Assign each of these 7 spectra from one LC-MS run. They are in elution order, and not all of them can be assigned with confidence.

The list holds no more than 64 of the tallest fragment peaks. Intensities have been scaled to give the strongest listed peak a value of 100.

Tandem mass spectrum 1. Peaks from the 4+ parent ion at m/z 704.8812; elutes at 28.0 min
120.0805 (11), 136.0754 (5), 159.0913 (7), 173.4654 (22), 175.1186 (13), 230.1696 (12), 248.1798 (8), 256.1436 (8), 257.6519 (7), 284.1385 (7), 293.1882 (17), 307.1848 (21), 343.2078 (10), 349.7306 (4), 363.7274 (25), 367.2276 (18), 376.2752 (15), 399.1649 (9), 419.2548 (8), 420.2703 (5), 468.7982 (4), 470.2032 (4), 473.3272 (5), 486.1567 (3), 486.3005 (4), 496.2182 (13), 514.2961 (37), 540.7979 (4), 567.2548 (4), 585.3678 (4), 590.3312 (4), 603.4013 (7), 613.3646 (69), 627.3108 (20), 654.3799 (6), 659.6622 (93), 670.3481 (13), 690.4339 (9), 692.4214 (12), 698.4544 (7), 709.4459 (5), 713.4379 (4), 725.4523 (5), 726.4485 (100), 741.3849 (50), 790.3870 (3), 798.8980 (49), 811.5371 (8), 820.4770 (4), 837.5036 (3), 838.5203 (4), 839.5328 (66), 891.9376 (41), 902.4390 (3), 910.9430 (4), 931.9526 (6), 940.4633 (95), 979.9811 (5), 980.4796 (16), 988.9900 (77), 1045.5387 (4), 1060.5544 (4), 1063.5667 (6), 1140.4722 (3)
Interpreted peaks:
b(4): 726.45
y(16)++: 940.46
y(17)+++: 659.66
y(17)++: 988.99
b(3): 613.36
b(5): 839.53
y(13)++: 741.38
y(14)++: 798.90
y(15)++: 891.94
b(2): 514.30
b(4)++: 363.73
b(3)++: 307.18
y(16)+++: 627.31
b(1): 367.23
y(17)-NH3++: 980.48
y(1): 175.12
y(11)++: 670.35
internal PPWD: 496.22
intact tag: 230.17
y(6)-NH3: 692.42
immonium F: 120.08
y(3): 343.21
internal PWD: 399.16
internal PW-CO: 256.14
a(5): 811.54
y(7)++: 419.25
immonium W: 159.09
a(4): 698.45
internal PW: 284.14
b(2)++: 257.65
y(9)-NH3: 1063.57
y(16)-NH3++: 931.95
y(17)-H2O++: 979.98
b(5)++: 420.27
y(6): 709.45
a(3): 585.37
b(6)++: 468.80
a(2): 486.30
y(10)++: 590.33
internal PPWDA: 567.25
y(18)++: 1045.54
internal PWDA: 470.20
y(9)++: 540.80
y(7)-NH3: 820.48
y(7): 837.50
y(14)-NH3++: 790.39
Top hit: [TMT6plex]-HFVLLPPWDAAC[Carbamidomethyl]VNEQPLRPAR via the M+1 peak, 99%
Calculated monoisotopic mass: 2814.4955 Da
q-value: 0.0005
Neutral mass: 2815.496 Da (M+1 peak)

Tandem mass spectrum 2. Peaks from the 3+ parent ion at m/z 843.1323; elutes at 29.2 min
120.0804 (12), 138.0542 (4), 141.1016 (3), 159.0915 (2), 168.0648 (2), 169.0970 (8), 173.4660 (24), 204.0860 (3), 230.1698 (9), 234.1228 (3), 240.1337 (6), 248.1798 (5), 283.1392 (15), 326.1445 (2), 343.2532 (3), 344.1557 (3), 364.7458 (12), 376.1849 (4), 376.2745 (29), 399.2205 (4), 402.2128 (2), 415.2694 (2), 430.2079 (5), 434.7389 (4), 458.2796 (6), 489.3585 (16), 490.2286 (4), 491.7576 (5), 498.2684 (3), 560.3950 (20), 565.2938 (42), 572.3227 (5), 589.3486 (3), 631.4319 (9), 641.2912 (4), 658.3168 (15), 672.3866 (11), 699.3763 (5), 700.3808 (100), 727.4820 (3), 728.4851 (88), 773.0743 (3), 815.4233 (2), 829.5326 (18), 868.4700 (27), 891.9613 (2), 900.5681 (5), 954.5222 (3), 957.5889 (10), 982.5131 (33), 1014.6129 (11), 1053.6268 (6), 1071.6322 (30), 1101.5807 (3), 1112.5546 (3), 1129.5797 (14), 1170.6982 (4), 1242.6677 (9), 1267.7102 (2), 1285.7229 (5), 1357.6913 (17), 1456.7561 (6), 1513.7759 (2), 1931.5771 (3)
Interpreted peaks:
b(5): 700.38
y(5): 728.49
b(8): 982.51
y(10): 1071.63
y(1): 376.27
b(7): 868.47
y(3): 560.40
y(6): 829.53
b(11): 1357.69
y(2): 489.36
internal PANFLD: 658.32
internal GQP: 283.14
b(9): 1129.58
immonium F: 120.08
y(5)++: 364.75
y(9): 1014.61
a(5): 672.39
y(8): 957.59
b(10): 1242.67
y(4): 631.43
intact tag: 230.17
internal PA: 169.10
y(10)-H2O: 1053.63
b(12): 1456.76
b(2): 458.28
internal PAA: 240.13
b(4): 572.32
y(12): 1285.72
y(7): 900.57
internal PANF: 430.21
internal NFLD: 490.23
internal FLD: 376.18
y(11): 1170.70
internal PA-CO: 141.10
a(8): 954.52
b(9)-NH3: 1112.55
a(9): 1101.58
b(1): 343.25
y(6)++: 415.27
b(13): 1513.78
y(12)-H2O: 1267.71
Top hit: [TMT6plex]-LN[Deamidated]GGQPANFLDVGGGATPAAIK[TMT6plex], 99%
Calculated monoisotopic mass: 2526.3848 Da
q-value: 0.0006
Neutral mass: 2526.375 Da

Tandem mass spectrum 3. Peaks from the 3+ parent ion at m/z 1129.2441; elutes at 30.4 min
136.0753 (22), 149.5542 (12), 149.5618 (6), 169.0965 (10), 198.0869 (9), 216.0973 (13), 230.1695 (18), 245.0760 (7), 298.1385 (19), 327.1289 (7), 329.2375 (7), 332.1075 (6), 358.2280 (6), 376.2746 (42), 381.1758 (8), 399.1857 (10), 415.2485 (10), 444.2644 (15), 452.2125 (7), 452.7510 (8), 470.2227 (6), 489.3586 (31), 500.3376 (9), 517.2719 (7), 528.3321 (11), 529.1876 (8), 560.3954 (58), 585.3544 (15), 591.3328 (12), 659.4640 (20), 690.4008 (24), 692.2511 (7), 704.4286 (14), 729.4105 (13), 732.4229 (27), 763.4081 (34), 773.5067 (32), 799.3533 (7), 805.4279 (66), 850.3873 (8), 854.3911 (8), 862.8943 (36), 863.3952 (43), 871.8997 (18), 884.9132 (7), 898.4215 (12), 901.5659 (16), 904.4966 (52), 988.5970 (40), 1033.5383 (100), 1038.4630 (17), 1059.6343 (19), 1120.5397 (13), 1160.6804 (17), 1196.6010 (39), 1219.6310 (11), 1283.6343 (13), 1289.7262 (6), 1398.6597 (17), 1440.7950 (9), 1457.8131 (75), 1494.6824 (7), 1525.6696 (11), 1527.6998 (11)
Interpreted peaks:
b(7): 1033.54
y(12): 1457.81
b(5): 805.43
y(3): 560.40
b(6): 904.50
y(1): 376.27
y(7): 988.60
b(8): 1196.60
y(5): 773.51
y(2): 489.36
b(4): 690.40
immonium Y: 136.08
y(4): 659.46
internal PAE: 298.14
y(8): 1059.63
intact tag: 230.17
y(9): 1160.68
b(10): 1398.66
y(6): 901.57
b(2): 444.26
internal NT: 216.10
y(12)++: 729.41
b(9): 1283.63
b(3): 591.33
b(11): 1527.70
internal PA: 169.10
internal PAET: 399.19
y(12)-NH3: 1440.80
internal NT-H2O: 198.09
internal DE: 245.08
b(1): 329.24
y(10): 1289.73
internal PAETA: 470.22
internal SDE: 332.11
Top hit: [TMT6plex]-VDFVDVEYSDENTALPAETASQNVALK[TMT6plex] via the M+2 peak, 98%
Calculated monoisotopic mass: 3382.7186 Da
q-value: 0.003
Neutral mass: 3384.710 Da (M+2 peak)

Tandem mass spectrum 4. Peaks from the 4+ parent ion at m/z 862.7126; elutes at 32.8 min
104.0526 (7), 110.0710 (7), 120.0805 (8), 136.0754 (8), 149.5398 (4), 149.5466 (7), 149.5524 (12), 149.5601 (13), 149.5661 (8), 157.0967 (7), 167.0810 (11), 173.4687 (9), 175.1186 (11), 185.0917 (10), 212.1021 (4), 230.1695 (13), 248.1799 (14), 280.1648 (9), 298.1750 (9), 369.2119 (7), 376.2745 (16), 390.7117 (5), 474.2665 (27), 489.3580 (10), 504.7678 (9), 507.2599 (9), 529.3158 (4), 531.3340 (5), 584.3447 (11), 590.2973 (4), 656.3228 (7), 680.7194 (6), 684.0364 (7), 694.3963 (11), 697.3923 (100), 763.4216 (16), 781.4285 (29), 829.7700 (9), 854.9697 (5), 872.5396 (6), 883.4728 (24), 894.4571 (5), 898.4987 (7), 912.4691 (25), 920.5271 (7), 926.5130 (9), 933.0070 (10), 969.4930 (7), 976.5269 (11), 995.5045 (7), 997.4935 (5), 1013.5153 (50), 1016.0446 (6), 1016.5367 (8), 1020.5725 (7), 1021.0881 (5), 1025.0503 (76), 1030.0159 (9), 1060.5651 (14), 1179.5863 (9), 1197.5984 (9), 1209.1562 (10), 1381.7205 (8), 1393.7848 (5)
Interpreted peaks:
y(12)++: 697.39
y(19)++: 1025.05
b(7): 1013.52
b(5): 781.43
y(4): 474.27
b(6): 912.47
y(16)++: 883.47
b(5)-H2O: 763.42
y(20)++: 1060.57
intact tag: 230.17
y(18)++: 976.53
b(4): 694.40
y(10)++: 584.34
internal PS-H2O: 167.08
y(1): 175.12
internal PS: 185.09
y(17)++: 933.01
y(19)-NH3++: 1016.54
immonium Y: 136.08
y(8): 898.50
b(7)-H2O: 995.50
internal SLAP: 369.21
internal VG: 157.10
immonium M: 104.05
y(19)-H2O++: 1016.04
b(6)-H2O: 894.46
y(15)++: 854.97
b(3): 531.33
y(12): 1393.78
Top hit: [TMT6plex]-LSTYSMTP[Oxidation]SLAPSVGSLDPEIRPIVDGLER via the M+2 peak, 50% / [TMT6plex]-LSTYSMTPSLAP[Oxidation]SVGSLDPEIRPIVDGLER via the M+2 peak, 40%
Positional isomers that this scan does not fully resolve.
Neutral mass: 3446.821 Da (M+2 peak)

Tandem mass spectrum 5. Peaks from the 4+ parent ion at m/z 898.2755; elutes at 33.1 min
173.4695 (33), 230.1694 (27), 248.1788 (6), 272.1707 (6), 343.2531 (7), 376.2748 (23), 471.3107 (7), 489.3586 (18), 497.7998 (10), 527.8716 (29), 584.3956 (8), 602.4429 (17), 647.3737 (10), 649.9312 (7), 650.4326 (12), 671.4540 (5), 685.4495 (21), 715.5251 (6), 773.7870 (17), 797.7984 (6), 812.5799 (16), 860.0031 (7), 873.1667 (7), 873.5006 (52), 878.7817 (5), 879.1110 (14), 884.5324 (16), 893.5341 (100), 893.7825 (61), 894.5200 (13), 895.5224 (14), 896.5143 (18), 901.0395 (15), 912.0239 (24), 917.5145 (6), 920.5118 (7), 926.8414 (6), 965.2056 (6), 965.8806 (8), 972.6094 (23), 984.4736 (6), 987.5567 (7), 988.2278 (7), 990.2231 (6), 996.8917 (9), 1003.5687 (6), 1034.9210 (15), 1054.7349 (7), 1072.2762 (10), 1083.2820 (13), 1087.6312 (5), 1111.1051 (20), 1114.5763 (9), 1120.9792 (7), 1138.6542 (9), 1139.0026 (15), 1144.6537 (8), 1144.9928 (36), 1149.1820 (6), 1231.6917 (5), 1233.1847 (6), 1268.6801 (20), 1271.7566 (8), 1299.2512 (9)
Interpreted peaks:
parent-H2O++++: 893.78
b(17)+++: 873.50
b(5)++: 527.87
intact tag: 230.17
y(12)++: 912.02
y(6): 972.61
y(1): 376.27
b(8)++: 685.45
y(18)++: 1268.68
y(15)++: 1111.11
y(2): 489.36
b(14)+++: 773.79
y(3): 602.44
y(5): 812.58
b(11)++: 884.53
y(22)+++: 1083.28
b(7)++ isotope: 650.43
b(22)+++: 1072.28
b(20)+++: 996.89
b(3): 584.40
y(9): 1271.76
b(7)++: 649.93
b(2): 471.31
b(5): 1054.73
b(1): 343.25
b(18)+++: 926.84
y(4): 715.53
y(19)+++: 965.21
y(7): 1087.63
Top hit: [TMT6plex]-LQILK[TMT6plex]PFAPWDGK[TMT6plex]DAIDC[Carbamidomethyl]PILIK[TMT6plex] plus a sodium ion in place of a proton (+21.982 Da), site not determined, 90%
Neutral mass: 3589.073 Da

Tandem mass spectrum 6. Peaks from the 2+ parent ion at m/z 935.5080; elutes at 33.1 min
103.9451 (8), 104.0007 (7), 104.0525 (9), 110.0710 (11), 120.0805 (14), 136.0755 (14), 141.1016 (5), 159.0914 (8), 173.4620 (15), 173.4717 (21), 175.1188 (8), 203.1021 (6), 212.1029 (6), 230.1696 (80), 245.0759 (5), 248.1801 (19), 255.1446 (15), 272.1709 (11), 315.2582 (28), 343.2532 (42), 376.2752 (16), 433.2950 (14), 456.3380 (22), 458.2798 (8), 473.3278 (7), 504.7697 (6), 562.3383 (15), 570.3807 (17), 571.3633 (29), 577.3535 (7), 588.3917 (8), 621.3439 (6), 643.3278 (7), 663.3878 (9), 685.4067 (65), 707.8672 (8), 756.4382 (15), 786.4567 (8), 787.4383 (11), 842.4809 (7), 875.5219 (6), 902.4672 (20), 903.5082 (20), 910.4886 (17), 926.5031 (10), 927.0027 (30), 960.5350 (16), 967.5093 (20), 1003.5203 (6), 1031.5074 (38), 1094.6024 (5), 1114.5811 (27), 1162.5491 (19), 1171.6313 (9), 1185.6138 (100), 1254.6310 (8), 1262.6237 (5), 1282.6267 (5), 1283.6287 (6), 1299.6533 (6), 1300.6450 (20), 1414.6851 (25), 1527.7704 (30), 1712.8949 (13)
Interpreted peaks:
y(12): 1185.61
intact tag: 230.17
b(4): 685.41
b(1): 343.25
y(15): 1527.77
parent-NH3++: 927.00
a(1): 315.26
y(11): 1114.58
y(14): 1414.69
b(2): 456.34
y(13): 1300.65
y(10): 967.51
b(6): 903.51
y(9): 910.49
b(3): 570.38
b(7): 960.54
b(5): 756.44
y(2)-NH3: 255.14
immonium F: 120.08
y(2): 272.17
parent-H2O++: 926.50
b(10): 1171.63
y(1): 175.12
immonium W: 159.09
a(6): 875.52
internal GPG: 212.10
Top hit: [TMT6plex]-ILNN[Deamidated]AFGPGGWGLAPR, 85% / [TMT6plex]-ILN[Deamidated]NAFGPGGWGLAPR, 10%
Positional isomers that this scan does not fully resolve.
Calculated monoisotopic mass: 1869.0100 Da
Neutral mass: 1869.001 Da

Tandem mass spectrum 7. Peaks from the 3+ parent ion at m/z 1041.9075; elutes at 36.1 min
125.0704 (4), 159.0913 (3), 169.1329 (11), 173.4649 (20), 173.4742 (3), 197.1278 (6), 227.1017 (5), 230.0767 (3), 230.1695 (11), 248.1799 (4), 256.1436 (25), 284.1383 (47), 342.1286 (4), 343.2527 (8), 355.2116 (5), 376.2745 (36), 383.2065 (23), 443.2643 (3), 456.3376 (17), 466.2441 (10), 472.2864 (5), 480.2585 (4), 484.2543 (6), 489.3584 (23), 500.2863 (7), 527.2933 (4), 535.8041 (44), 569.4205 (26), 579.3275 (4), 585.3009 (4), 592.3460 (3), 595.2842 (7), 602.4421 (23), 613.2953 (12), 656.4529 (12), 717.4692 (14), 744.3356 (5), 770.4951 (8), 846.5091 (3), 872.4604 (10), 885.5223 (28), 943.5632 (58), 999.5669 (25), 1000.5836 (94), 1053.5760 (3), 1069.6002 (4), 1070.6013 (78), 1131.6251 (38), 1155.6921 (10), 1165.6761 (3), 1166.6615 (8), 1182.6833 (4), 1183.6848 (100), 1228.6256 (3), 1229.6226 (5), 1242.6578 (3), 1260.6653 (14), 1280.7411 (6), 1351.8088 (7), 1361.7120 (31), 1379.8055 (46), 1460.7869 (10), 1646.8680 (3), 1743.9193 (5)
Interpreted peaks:
b(9): 1183.68
y(7): 1000.58
b(8): 1070.60
y(6): 943.56
internal PW: 284.14
b(11): 1379.81
y(8): 1131.63
y(1): 376.27
y(10): 1361.71
b(6): 885.52
b(3): 569.42
internal PW-CO: 256.14
b(7): 999.57
y(3): 602.44
internal VPW: 383.21
y(2): 489.36
b(2): 456.34
y(9): 1260.67
y(4): 717.47
b(4): 656.45
internal PWVTE: 613.30
internal PV-CO: 169.13
intact tag: 230.17
y(11): 1460.79
a(9): 1155.69
y(13)++: 872.46
b(1): 343.25
b(9)-NH3: 1166.66
b(5): 770.50
a(11): 1351.81
b(10): 1280.74
internal PWVT: 484.25
internal PV: 197.13
internal PE: 227.10
internal PWVTEM: 744.34
y(6)++: 472.29
y(13): 1743.92
internal PED: 342.13
internal PVPW: 480.26
internal PVPWV: 579.33
immonium W: 159.09
b(8)-NH3: 1053.58
y(9)-H2O: 1242.66
internal ND: 230.08
b(9)-H2O: 1165.68
y(12): 1646.87
y(5): 846.51
Top hit: [TMT6plex]-IILSNDNALPVPWVTEMGPEDLLK[TMT6plex] via the M+1 peak, 99%
Calculated monoisotopic mass: 3121.7139 Da
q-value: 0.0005
Neutral mass: 3122.701 Da (M+1 peak)

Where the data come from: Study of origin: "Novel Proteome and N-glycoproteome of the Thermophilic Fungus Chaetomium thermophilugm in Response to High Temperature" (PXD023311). This one is from Thermochaetoides thermophila. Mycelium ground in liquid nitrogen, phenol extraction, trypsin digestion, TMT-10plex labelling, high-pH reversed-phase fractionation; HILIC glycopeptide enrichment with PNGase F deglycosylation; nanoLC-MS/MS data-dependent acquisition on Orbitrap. The sample: strain: CGMCC 3.17990; material: mycelium; medium: CCM medium; time: 3 days growth; temperature: 30, 50 and 55 °C mixed in one TMT set; fraction: 8. Protein cleavage by trypsin. Instrument = Q Exactive Plus; fragmentation = HCD.